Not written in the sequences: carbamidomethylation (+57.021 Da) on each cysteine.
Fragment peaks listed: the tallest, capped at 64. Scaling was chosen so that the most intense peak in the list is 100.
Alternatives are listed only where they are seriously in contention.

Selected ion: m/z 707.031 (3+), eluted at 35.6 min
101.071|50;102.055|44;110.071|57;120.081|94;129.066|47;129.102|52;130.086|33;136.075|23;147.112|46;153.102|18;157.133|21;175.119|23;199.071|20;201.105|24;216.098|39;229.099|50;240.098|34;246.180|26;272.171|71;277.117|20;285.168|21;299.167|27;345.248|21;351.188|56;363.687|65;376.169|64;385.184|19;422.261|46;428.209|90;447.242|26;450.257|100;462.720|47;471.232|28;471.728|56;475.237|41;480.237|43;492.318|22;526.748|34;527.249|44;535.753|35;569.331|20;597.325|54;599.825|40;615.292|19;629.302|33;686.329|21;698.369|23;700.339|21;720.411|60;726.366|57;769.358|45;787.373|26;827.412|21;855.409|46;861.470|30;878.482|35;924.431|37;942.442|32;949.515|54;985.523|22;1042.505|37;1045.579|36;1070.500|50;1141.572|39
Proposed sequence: RGHVFEESQVAGTPMFVVK at M+1
Confidence: fairly confident, 90%
Next best: none close
Mods: none
Share of listed intensity explained: 73%
Bond coverage: 14 of 18
Organism: Homo sapiens
Order not shown by the fragments: R1-H3, G12-T13, P14-M15
Peaks accounted for: 101.07 is imm Q | 102.06 is imm E | 110.07 is imm H | 120.08 is imm F | 129.07 is internal AG | 129.10 is y1-H2O | 130.09 is y1-NH3 | 147.11 is y1 | 201.11 is internal PM-CO | 216.10 is internal SQ | 229.10 is internal PM | 246.18 is y2 | 277.12 is internal FE | 299.17 is b5^2 | 345.25 is y3 | 351.19 is b3 | 363.69 is b6^2 | 376.17 is internal PMF | 422.26 is a4 | 428.21 is b7^2 | 450.26 is b4 | 462.72 is b8-H2O^2 | 471.73 is b8^2 | 475.24 is internal PMFV | 492.32 is y4 | 526.75 is b9-H2O^2 | 527.25 is b9-H2O^2 isotope | 535.75 is b9^2 | 569.33 is a5 | 597.33 is b5 | 698.37 is a6 | 720.41 is y6 | 726.37 is b6 | 827.41 is a7 | 855.41 is b7 | 878.48 is y8 | 924.43 is b8-H2O | 942.44 is b8 | 949.52 is y9 | 1042.51 is a9 | 1070.50 is b9

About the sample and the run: In terms of species, the sample is from Homo sapiens. Shotgun proteomics response profiling was used to characterise the mechanisms of action of anticancer metallodrugs in colon carcinoma cell lines. This dataset holds the cytoplasmic proteome of SW480 cells treated with the metallodrug KP772, three biological replicates each injected twice. Recorded for this sample: strain: SW480; material: cells; extract: cytoplasmic fraction; treatment: KP772; method: shotgun LC-MS/MS, Q Exactive. The peptides come from proteins digested with trypsin. Ion dissociation was performed by HCD.